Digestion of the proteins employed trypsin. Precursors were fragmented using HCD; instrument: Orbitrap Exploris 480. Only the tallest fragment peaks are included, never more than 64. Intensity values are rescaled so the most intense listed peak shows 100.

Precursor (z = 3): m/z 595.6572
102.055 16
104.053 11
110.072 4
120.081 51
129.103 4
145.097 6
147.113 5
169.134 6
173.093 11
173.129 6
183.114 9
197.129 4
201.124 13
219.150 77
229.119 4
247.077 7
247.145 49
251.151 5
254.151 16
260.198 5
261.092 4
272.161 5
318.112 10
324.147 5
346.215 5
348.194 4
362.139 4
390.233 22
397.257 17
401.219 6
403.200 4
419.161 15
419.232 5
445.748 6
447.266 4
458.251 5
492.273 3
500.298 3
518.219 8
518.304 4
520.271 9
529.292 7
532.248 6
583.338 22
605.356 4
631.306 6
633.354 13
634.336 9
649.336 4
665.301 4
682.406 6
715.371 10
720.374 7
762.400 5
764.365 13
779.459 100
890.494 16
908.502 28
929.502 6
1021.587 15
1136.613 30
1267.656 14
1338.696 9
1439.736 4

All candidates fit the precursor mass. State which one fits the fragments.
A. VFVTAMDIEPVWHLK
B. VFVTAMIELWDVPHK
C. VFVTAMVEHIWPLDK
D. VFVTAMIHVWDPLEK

Answer: A

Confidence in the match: confident
Fragment ions: immonium E at 102.055 | immonium M at 104.053 | immonium H at 110.072 | immonium F at 120.081 | y1-H2O at 129.103 | internal TA-CO at 145.097 | y1 at 147.113 | internal PV-CO at 169.134 | internal TA at 173.093 | internal VT-CO at 173.129 | internal VT-H2O at 183.114 | internal PV at 197.129 | internal VT at 201.124 | a2 at 219.150 | internal DI at 229.119 | internal MD at 247.077 | b2 at 247.145 | internal HL at 251.151 | internal VTA-H2O at 254.151 | y2 at 260.198 | internal VTA at 272.161 | internal AMD at 318.112 | internal WH at 324.147 | b3 at 346.215 | internal FVT at 348.194 | y6^2 at 390.233 | y3 at 397.257 | internal VTAM at 403.200 | internal TAMD at 419.161 | internal FVTA at 419.232 | y7-H2O^2 at 445.748 | b4 at 447.266 | b5 at 518.304 | internal PVWH at 520.271 | y4 at 583.338 | internal PVWHL at 633.354 | y10^2 at 634.336 | b6 at 649.336 | y5 at 682.406 | y12^2 at 720.374 | b7 at 764.365 | y6 at 779.459 | y7-H2O at 890.494 | y7 at 908.502 | y8 at 1021.587 | y9 at 1136.613 | y10 at 1267.656 | y11 at 1338.696 | y12 at 1439.736